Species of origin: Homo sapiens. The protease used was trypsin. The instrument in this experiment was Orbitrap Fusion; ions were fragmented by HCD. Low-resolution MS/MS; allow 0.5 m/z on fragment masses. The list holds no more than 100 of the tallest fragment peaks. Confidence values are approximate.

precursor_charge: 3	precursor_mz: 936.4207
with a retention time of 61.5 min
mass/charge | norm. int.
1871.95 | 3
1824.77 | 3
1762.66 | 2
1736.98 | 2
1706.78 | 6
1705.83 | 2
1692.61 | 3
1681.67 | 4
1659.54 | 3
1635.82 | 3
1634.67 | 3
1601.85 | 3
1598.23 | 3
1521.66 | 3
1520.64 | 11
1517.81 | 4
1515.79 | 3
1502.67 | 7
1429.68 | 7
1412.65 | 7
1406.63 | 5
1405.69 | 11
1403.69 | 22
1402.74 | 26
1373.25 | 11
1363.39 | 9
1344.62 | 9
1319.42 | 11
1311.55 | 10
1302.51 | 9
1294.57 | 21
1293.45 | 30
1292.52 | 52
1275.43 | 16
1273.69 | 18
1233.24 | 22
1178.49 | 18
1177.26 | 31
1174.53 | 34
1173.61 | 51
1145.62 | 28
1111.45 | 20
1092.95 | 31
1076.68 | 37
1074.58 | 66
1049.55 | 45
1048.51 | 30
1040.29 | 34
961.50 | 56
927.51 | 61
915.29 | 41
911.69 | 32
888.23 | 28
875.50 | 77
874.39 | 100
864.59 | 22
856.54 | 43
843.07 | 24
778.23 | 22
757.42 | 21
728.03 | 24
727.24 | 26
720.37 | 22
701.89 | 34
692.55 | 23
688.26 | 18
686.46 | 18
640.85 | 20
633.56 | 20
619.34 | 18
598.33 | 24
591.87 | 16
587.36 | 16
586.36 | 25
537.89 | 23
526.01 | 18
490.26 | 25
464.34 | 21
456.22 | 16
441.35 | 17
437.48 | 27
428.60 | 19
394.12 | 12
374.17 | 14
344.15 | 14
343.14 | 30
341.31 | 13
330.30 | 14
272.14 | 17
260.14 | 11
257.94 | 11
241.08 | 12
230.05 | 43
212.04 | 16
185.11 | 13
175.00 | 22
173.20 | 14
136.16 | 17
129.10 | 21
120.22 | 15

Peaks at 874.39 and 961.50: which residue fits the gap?
Taking the difference yields 87.11, in agreement with serine (S), residue mass 87.03.

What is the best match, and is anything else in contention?
  ANNRAAEEAFVNDIDESSPGTEWER, probability 99%

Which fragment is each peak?
490.26: y3 | 619.34: y4 | 720.37: y5 | 874.39: y7 | 961.50: y8 | 1048.51: y9 | 1292.52: y11 | 1405.69: y12 | 1520.64: y13 | 1634.67: y14 | 1311.55: y23(2+) | 456.22: b4 | 598.33: b6 | 727.24: b7 | 856.54: b8 | 927.51: b9 | 464.34: b9(2+) | 1074.58: b10 | 537.89: b10(2+) | 1173.61: b11 | 1402.74: b13 | 701.89: b13(2+) | 1515.79: b14 | 1502.67: y13-18 | 272.14: a3 | 1145.62: a11 | 120.22: F immonium | 1174.53: b11 isotope | 1293.45: y11 isotope | 1403.69: b13 isotope | 1406.63: y12 isotope | 1521.66: y13 isotope | 1635.82: y14 isotope

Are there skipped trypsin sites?
1 in total, after R4.

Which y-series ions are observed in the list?
y3, y4, y5, y7, y8, y9, y11, y12, y13, y14 and y23.

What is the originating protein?
Isoform Non-brain of Clathrin light chain A (CLTA, P09496-2), residues 159 to 183 (other genes whose proteins hold it: 1).

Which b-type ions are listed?
b4, b6, b7, b8, b9, b10, b11, b13 and b14.